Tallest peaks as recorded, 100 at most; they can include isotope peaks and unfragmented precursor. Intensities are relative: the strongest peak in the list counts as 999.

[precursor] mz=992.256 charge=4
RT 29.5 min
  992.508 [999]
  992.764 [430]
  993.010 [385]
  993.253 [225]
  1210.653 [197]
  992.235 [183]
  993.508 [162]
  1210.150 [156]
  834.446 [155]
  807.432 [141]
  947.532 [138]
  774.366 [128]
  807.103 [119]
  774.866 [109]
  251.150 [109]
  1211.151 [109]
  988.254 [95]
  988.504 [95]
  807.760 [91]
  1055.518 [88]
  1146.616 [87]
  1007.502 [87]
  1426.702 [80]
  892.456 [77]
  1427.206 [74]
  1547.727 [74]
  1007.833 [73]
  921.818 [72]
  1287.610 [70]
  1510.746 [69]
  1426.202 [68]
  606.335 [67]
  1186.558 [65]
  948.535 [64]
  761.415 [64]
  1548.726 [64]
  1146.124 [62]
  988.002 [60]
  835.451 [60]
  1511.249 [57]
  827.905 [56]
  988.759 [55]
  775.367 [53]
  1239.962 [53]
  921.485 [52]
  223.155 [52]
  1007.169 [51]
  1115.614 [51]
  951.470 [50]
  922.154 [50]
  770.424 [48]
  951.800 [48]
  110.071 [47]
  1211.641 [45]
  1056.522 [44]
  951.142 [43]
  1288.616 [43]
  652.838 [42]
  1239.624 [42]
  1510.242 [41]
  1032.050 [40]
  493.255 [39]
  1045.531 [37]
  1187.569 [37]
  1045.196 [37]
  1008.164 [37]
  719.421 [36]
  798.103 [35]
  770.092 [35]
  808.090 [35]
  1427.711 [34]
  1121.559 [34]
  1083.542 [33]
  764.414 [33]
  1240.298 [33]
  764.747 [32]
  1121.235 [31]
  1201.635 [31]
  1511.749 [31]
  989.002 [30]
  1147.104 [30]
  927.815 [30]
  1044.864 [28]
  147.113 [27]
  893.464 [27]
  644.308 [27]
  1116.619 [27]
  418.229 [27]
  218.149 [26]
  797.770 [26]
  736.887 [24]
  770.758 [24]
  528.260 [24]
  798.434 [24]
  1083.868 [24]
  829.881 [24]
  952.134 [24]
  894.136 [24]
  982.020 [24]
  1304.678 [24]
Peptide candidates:
1) HLNQLLDLPAPGGTHRIEVTQQPYTMYMSQKEAAK [99%]
Calculated mass: 3964.9928 Da | Share of listed intensity explained: 56% | Stretches of unproven order: H1-L2, N3-Q4, P9-A10, P11-E18, V19-Q21, P23-Y24, S29-K31, E32-A33
Peak annotations:
m/z 147.113: y1
m/z 218.149: y2
m/z 418.229: y4
m/z 761.415: y7
m/z 892.456: y8
m/z 1055.518: y9
m/z 528.260: y9^2
m/z 1186.558: y10
m/z 1287.610: y11
m/z 644.308: y11^2
m/z 1547.727: y13
m/z 774.366: y13^2
m/z 1426.202: y25^2
m/z 951.142: y25^3
m/z 1510.242: y27^2
m/z 1007.169: y27^3
m/z 1044.864: y28^3
m/z 251.150: b2
m/z 493.255: b4
m/z 606.335: b5
m/z 719.421: b6
m/z 834.446: b7
m/z 947.532: b8
m/z 1115.614: b10
m/z 982.020: b18^2
m/z 1146.124: b21^2
m/z 764.414: b21^3
m/z 1210.150: b22^2
m/z 807.103: b22^3
m/z 829.881: y14-17^2
m/z 1201.635: b22-17^2
m/z 223.155: a2
m/z 988.002: precursor-17^4
m/z 110.071: immonium H
m/z 764.747: b21^3 isotope
m/z 774.866: y13^2 isotope
m/z 775.367: y13^2 2nd isotope
m/z 807.432: b22^3 isotope
m/z 807.760: b22^3 2nd isotope
m/z 808.090: b22^3 3rd isotope
m/z 835.451: b7 isotope
m/z 893.464: y8 isotope
m/z 948.535: b8 isotope
m/z 951.470: y25^3 isotope
m/z 951.800: y25^3 2nd isotope
m/z 952.134: y25^3 3rd isotope
m/z 988.254: precursor-17^4 isotope
m/z 988.504: precursor-17^4 2nd isotope
m/z 988.759: precursor-17^4 3rd isotope
m/z 1007.502: y27^3 isotope
m/z 1007.833: y27^3 2nd isotope
m/z 1008.164: y27^3 3rd isotope
m/z 1045.196: y28^3 isotope
m/z 1045.531: y28^3 2nd isotope
m/z 1056.522: y9 isotope
m/z 1116.619: b10 isotope
m/z 1146.616: b21^2 isotope
m/z 1187.569: y10 isotope
m/z 1210.653: b22^2 isotope
m/z 1211.151: b22^2 2nd isotope
m/z 1288.616: y11 isotope
m/z 1426.702: y25^2 isotope
m/z 1427.206: y25^2 2nd isotope
m/z 1427.711: y25^2 3rd isotope
m/z 1510.746: y27^2 isotope
m/z 1511.249: y27^2 2nd isotope
m/z 1511.749: y27^2 3rd isotope
m/z 1548.726: y13 isotope

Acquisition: organism=Akkermansia muciniphila ATCC BAA-835. Digested with trypsin. Fragment spectra were generated by HCD and measured on Orbitrap Exploris 480.